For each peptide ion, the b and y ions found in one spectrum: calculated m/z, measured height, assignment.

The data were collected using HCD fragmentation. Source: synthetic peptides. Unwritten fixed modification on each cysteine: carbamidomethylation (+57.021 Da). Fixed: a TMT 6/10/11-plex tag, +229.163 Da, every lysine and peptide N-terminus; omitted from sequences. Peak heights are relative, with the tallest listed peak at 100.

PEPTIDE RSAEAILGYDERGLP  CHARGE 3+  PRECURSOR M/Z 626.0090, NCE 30
116.071 45 y1
337.195 26 b4++
372.714 33 b5++
429.256 87 b6++
442.277 6 y4
485.798 100 b7++
510.261 5 y9++
514.309 33 b8++
571.320 62 y5
595.840 11 b9++
653.354 90 b10++
686.347 17 y6
717.875 11 b11++
744.420 16 b5
849.410 15 y7
857.504 29 b6
880.978 31 b14++
906.432 83 y8
970.588 6 b7
1019.516 33 y9
1027.610 6 b8
1203.637 9 y11

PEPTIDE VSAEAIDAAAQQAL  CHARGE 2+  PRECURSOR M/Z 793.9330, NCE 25
132.102 10 y1
203.139 10 y2
329.239 8 b1
331.198 34 y3
416.271 2 b2
459.256 16 y4
487.308 6 b3
530.293 12 y5
601.330 6 y6
616.350 14 b4
687.387 36 b5
787.394 4 y8
800.472 60 b6
915.498 42 b7
986.536 62 b8
1057.573 100 b9
1128.610 98 b10
1256.668 42 b11

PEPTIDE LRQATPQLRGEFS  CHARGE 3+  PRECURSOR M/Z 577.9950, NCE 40
106.050 29 y1
250.181 53 b2++
253.118 25 y2
314.211 17 b3++
343.254 25 b1
349.729 16 b4++
400.253 33 b5++
467.243 20 y8++
499.355 25 b2
512.809 84 b7++
569.351 43 b8++
595.283 10 y5
627.414 7 b3
708.367 26 y6
740.433 14 b11++
799.499 13 b5
836.426 27 y7
933.479 100 y8
1034.526 9 y9
1105.564 7 y10
1233.622 6 y11

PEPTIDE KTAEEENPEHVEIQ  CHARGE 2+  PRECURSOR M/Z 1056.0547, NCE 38
147.076 5 y1
260.160 4 y2
587.428 17 b1
625.330 8 y5
630.845 70 b7++
679.372 19 b8++
688.476 8 b2
743.893 100 b9++
812.423 69 b10++
861.957 18 b11++
888.555 12 b4
926.478 37 b12++
1017.598 12 b5
1146.641 18 b6
1260.684 41 b7
1357.736 4 b8
1486.779 26 b9

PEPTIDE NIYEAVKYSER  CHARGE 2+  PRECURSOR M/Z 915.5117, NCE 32
175.119 51 y1
304.162 5 y2
344.213 62 b1
391.194 9 y3
457.297 55 b2
541.314 7 y7++
554.257 14 y4
620.361 29 b3
638.887 8 b7++
687.367 10 y9++
720.419 11 b8++
743.909 9 y10++
749.403 43 b4
763.935 10 b9++
820.440 29 b5
828.456 39 b10++
911.515 23 y5
919.509 26 b6
1010.583 15 y6
1081.620 64 y7
1210.663 40 y8
1276.767 14 b7
1373.726 100 y9
1439.830 8 b8
1486.810 47 y10
1655.905 50 b10

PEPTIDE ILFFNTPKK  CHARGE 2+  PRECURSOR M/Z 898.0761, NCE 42
343.254 100 b1
376.276 33 y1
456.338 70 b2
603.407 34 b3
733.534 7 y2
750.475 17 b4
830.586 60 y3
864.518 17 b5
931.634 12 y4
965.566 7 b6
1045.677 7 y5
1192.745 5 y6
1339.814 4 y7
1452.898 3 y8

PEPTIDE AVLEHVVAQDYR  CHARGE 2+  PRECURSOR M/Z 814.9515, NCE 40
175.119 20 y1
301.207 41 b1
338.182 100 y2
400.276 34 b2
439.768 10 b6++
453.209 3 y3
489.303 4 b7++
513.360 21 b3
581.268 2 y4
642.402 50 b4
652.305 6 y5
751.373 4 y6
779.461 27 b5
878.530 8 b6
977.598 4 b7
987.501 12 y8
1048.635 2 b8
1116.543 5 y9
1229.627 4 y10
1291.721 3 b10
1328.696 2 y11